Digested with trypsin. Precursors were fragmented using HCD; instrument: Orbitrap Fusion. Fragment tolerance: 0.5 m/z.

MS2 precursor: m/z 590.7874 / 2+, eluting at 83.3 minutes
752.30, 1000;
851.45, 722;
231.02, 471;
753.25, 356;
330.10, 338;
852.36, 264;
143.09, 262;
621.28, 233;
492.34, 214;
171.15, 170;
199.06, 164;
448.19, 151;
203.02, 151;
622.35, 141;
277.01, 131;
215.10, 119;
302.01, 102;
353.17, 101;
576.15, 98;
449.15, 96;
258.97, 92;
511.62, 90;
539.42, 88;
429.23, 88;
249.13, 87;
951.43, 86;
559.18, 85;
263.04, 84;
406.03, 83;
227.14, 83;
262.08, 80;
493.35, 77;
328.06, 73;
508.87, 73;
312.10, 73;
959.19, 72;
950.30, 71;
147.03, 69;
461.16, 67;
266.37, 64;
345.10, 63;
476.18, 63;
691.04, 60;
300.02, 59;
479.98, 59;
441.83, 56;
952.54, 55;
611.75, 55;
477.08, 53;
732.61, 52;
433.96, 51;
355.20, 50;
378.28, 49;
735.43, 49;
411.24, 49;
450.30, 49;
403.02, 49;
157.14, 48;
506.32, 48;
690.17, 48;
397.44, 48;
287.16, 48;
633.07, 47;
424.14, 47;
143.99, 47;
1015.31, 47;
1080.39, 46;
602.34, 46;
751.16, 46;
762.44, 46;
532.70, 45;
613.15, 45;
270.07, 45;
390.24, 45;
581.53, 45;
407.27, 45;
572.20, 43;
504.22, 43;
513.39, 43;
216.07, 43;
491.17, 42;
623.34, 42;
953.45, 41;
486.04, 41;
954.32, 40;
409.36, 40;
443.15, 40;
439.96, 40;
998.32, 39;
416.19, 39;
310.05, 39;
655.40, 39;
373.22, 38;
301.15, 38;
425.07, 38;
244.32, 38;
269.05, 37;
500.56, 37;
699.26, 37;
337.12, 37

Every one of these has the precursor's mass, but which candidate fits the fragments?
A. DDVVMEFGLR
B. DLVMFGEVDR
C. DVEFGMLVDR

Option A, DDVVMEFGLR. Tally of matched b and y ions: 10 for A, 3 for B and 4 for C.

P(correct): 0.99
Identified fragments:
y3 345.10
y4 492.34
y5 621.28
y6 752.30
y7 851.45
b2 231.02
b3 330.10
b4 429.23
b3-H2O 312.10
b4-H2O 411.24
a2 203.02
a3 302.01
y4 M+1 493.35
y6 M+1 753.25
y7 M+1 852.36